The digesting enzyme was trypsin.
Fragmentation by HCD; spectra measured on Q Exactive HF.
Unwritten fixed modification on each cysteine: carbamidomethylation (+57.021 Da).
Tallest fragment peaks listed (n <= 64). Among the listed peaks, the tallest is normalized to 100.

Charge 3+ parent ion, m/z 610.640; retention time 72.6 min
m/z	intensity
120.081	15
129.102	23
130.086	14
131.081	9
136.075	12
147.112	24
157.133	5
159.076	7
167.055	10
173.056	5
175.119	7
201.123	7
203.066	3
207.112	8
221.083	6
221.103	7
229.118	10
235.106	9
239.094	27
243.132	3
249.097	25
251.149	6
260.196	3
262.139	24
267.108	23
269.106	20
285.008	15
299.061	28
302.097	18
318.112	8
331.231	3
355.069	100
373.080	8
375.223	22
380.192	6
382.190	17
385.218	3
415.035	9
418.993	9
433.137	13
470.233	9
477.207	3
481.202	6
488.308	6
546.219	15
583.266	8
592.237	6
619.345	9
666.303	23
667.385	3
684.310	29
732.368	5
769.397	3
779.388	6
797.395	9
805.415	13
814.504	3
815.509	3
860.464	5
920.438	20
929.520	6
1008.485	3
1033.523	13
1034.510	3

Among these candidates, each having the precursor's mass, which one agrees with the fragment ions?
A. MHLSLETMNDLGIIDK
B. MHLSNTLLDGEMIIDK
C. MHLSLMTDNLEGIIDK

MHLSNTLLDGEMIIDK, labeled B. For the b and y ions, the match counts are 6 for A, 13 for B and 6 for C.

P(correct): 99%
Annotated peaks: {"y1-H2O": 129.102, "y1-NH3": 130.086, "y1": 147.112, "y2": 262.139, "b2": 269.106, "internal DGE": 302.097, "internal GEM": 318.112, "y3": 375.223, "b3": 382.190, "internal DGEM": 433.137, "y4": 488.308, "b5": 583.266, "y5": 619.345, "b6-H2O": 666.303, "b6": 684.310, "a7": 769.397, "b7-H2O": 779.388, "b7": 797.395, "y7": 805.415, "y8": 920.438, "b9-NH3": 1008.485, "y9": 1033.523}